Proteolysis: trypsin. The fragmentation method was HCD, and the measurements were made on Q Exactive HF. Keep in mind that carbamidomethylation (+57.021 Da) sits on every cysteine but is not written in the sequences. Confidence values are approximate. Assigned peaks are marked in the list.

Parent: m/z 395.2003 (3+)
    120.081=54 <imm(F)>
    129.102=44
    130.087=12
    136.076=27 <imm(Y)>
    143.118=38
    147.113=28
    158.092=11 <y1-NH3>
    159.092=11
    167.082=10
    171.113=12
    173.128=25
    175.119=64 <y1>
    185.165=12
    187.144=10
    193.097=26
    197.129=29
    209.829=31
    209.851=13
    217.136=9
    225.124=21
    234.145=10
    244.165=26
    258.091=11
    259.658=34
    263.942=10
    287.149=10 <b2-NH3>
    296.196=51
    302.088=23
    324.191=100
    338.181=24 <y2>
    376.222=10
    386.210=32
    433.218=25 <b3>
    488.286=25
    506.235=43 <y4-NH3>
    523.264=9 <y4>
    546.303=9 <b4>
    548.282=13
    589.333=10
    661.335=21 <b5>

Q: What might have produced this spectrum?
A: FREIDQGYR
Certainty: 99%

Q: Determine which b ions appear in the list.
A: b3, b4 and b5.

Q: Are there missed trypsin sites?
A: 1 in total, after R2.

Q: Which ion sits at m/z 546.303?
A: The annotation at m/z 546.303 is b4, which stands for the first 4 residues (FREI), charge 1+.